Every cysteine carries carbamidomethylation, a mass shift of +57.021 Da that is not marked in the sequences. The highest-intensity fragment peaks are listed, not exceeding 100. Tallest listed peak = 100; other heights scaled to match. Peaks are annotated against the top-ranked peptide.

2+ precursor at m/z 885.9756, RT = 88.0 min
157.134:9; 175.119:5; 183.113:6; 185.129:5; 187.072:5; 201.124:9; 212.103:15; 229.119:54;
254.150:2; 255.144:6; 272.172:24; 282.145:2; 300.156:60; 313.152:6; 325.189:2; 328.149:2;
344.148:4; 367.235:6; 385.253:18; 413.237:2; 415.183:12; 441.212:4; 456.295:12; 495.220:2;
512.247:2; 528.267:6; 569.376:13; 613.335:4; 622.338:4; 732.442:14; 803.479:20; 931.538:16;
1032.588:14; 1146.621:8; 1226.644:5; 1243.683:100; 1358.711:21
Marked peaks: 175.119 (y1) | 272.172 (y2) | 385.253 (y3) | 456.295 (y4) | 569.376 (y5) | 732.442 (y6) | 803.479 (y7) | 931.538 (y8) | 1032.588 (y9) | 1146.621 (y10) | 1243.683 (y11) | 622.338 (y11(2+)) | 1358.711 (y12) | 229.119 (b2) | 300.156 (b3) | 413.237 (b4) | 528.267 (b5) | 255.144 (y2-NH3) | 1226.644 (y11-NH3) | 613.335 (y11-H2O(2+)) | 282.145 (b3-H2O) | 201.124 (a2) | 157.134 (internal-AL-CO) | 185.129 (internal-AL) | 187.072 (internal-DA) | 212.103 (internal-PN) | 313.152 (internal-PNT) | 415.183 (internal-DALD) | 441.212 (internal-PNTQ) | 512.247 (internal-PNTQA)
Interpretation: LDALDPNTQAYLALPR
How sure: very high, 99%
Alternatives: none in contention
Formula: C79H127N21O25 | Calculated monoisotopic mass: 1769.9312 Da | Precursor mass error: +3.1 ppm | Matched intensity: 95% | Bonds covered: 14 of 15 | Neutral mass: 1769.937 Da | Order taken from the database: L1-D2

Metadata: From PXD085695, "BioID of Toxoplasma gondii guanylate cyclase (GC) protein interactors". The specimen is from Toxoplasma gondii RH. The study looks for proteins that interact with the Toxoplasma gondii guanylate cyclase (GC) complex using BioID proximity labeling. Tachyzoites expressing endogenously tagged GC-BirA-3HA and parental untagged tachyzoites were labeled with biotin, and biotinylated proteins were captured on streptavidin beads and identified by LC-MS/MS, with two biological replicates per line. Tachyzoites grown in HFF with 160 µM biotin for 18 h, lysed in RIPA; streptavidin magnetic bead capture, stringent washes, on-bead trypsin digestion; nanoLC-MS/MS on CSH C18 (2 h gradient), Q Exactive HF. The sample: strain: RH; material: tachyzoites (purified from human foreskin fibroblasts); treatment: biotin 160 µM; time: 18 h; medium: D10 medium on human foreskin fibroblasts; extract: streptavidin pull-down of biotinylated proteins, on-bead trypsin digest. Peptides were produced with trypsin as the protease.